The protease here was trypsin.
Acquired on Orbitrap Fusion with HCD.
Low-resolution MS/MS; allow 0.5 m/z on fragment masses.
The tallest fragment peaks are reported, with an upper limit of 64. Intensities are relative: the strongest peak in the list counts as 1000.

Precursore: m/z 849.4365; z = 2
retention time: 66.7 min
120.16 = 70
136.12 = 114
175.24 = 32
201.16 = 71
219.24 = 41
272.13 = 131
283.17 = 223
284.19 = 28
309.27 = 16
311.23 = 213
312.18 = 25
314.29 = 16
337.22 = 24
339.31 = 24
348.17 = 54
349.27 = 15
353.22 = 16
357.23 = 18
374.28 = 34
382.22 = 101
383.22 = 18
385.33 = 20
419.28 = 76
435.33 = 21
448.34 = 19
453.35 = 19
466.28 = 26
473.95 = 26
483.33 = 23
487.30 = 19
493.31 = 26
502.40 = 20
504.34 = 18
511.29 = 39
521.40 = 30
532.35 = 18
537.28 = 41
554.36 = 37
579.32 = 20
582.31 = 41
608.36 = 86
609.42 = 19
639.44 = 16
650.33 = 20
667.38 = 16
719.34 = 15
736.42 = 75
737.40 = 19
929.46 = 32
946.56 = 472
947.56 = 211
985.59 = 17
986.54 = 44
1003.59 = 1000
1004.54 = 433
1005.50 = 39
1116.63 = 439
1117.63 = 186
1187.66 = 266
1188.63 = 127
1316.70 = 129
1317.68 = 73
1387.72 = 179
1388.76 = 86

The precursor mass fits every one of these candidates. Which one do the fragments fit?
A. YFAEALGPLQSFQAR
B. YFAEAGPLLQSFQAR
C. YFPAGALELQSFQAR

The peptide is YFAEALGPLQSFQAR (A). Totals of matched b and y ions: 17 for A, 14 for B and 8 for C.

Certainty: high
Peak annotations: {"imm F": 120.16, "y1": 175.24, "a2": 283.17, "b2": 311.23, "y3": 374.28, "b3": 382.22, "b3 M+1": 383.22, "y8^2+": 473.95, "a4": 483.33, "y9^2+": 502.40, "b4": 511.29, "y4": 521.40, "a5": 554.36, "b5": 582.31, "y5": 608.36, "y5 M+1": 609.42, "y6": 736.42, "y6 M+1": 737.40, "y8-NH3": 929.46, "y8": 946.56, "y8 M+1": 947.56, "y9-H2O": 985.59, "y9-NH3": 986.54, "y9": 1003.59, "y9 M+1": 1004.54, "y10": 1116.63, "y10 M+1": 1117.63, "y11": 1187.66, "y11 M+1": 1188.63, "y12": 1316.70, "y12 M+1": 1317.68, "y13": 1387.72, "y13 M+1": 1388.76}